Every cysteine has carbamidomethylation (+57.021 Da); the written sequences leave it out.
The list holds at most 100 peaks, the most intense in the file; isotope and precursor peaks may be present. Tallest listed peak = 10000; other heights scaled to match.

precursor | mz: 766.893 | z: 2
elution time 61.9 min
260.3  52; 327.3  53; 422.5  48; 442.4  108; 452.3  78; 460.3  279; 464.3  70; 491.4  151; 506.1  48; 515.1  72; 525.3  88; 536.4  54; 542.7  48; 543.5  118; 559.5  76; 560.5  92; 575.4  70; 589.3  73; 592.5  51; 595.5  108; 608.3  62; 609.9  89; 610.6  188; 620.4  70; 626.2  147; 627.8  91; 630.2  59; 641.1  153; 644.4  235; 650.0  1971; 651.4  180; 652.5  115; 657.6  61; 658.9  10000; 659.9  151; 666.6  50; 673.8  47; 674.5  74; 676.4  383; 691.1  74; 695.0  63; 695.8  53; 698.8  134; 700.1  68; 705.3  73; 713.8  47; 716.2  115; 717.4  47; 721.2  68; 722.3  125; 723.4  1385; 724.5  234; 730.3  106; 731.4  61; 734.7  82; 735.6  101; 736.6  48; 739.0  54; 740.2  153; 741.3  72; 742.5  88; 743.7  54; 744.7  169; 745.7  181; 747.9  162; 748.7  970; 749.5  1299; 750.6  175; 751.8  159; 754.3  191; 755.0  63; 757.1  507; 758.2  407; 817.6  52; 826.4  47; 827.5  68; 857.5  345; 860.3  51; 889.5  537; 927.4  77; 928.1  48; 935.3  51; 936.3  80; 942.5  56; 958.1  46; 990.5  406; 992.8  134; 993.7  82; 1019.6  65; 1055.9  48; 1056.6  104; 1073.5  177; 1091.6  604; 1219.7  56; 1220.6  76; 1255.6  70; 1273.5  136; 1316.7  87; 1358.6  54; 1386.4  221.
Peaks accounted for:
ion	m/z
y4	460.3
y6	676.4
y8	889.5
y9	990.5
y10	1091.6
y12^2+	658.9
b6	644.4
b8	857.5
y12-H2O^2+	650.0
Match: TDPQTTNVTDSIIK - 0.99
PTMs: none
Protein: Phenylalanine--tRNA ligase, mitochondrial (MSF1, P08425)
Location: 34-47
Observed mass: 1531.771 Da
Residues whose order the peaks leave open: T1-D2, P3-Q4, N7-V8, T9-D10, S11-K14

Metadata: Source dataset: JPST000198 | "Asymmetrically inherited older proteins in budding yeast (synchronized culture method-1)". Sample source (organism): Saccharomyces cerevisiae. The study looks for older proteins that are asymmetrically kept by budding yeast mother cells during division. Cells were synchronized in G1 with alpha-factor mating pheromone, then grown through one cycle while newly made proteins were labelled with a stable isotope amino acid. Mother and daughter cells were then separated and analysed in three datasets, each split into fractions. Conditions of this sample: material: daughter cells; treatment: alpha-factor synchronization; time: one cell cycle after G1 release; fraction: fraction 2. The peptides come from proteins digested with trypsin. Spectra were acquired on LTQ Orbitrap. MS2 resolution: low (0.5 m/z tolerance).